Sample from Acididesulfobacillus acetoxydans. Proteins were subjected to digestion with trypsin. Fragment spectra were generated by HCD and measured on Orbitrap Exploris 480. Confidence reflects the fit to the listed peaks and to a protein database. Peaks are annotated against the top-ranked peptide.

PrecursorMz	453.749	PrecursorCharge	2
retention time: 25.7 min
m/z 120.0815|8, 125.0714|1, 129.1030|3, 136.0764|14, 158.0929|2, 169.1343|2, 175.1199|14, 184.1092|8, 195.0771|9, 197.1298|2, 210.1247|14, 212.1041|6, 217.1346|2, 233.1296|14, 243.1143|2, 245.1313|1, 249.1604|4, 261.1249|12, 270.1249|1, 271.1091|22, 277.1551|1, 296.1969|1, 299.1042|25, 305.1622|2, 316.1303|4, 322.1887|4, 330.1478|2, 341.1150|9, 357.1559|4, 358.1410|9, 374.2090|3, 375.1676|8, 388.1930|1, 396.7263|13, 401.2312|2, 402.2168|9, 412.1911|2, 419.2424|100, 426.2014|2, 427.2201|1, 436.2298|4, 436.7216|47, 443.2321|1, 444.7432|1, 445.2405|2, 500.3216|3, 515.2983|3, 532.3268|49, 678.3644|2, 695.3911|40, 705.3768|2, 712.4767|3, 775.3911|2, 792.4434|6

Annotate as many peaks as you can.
[(175.1199, "y1 +R"), (322.1887, "y2 +F"), (419.2424, "y3 +P"), (532.3268, "y4 +L"), (695.3911, "y5 +Y"), (792.4434, "y6 +P"), (396.7263, "y6++"), (212.1041, "b2 +NP"), (375.1676, "b3 +Y"), (158.0929, "y1-NH3"), (305.1622, "y2-NH3"), (401.2312, "y3-H2O"), (402.2168, "y3-NH3"), (515.2983, "y4-NH3"), (678.3644, "y5-NH3"), (195.0771, "b2-NH3"), (357.1559, "b3-H2O"), (358.1410, "b3-NH3"), (184.1092, "a2"), (444.7432, "prec-H2O++"), (217.1346, "int(PF-CO)"), (233.1296, "int(PY-CO)"), (245.1313, "int(PF)"), (249.1604, "int(YL-CO)"), (261.1249, "int(PY)"), (277.1551, "int(YL)"), (374.2090, "int(PYL)"), (120.0815, "imm(F)"), (136.0764, "imm(Y)")]

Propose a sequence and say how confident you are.
NPYLPFR
Estimated confidence: 99%

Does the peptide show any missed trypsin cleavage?
Missed sites: 0.

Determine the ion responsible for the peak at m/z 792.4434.
m/z 792.4434 is y6: the last 6 residues (PYLPFR), charge 1+.